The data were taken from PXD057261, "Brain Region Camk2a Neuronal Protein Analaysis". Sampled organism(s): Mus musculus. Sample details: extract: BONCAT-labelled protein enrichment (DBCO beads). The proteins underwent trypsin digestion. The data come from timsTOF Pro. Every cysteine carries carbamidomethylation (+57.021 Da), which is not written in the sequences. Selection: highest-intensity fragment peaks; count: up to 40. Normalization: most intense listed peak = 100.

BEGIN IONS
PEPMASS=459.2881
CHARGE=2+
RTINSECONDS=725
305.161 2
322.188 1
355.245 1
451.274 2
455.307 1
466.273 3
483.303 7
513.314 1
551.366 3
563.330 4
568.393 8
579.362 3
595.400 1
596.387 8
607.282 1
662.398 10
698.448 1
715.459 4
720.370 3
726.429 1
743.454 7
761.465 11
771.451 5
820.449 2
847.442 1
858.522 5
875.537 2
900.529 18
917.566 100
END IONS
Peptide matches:
- RVVQIFR [99%]
Mods: none | Matched intensity: 80% | Cleavages seen: 6 of 6 | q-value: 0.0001 | Neutral mass: 916.562 Da | Order taken from the database: none
Peak assignments: y2-NH3 at 305.161 | y2 at 322.188 | b3 at 355.245 | a4 at 455.307 | b4-NH3 at 466.273 | b4 at 483.303 | y4 at 563.330 | a5 at 568.393 | b5-NH3 at 579.362 | b5 at 596.387 | y5 at 662.398 | a6 at 715.459 | b6-NH3 at 726.429 | b6 at 743.454 | y6 at 761.465 | parent at 917.566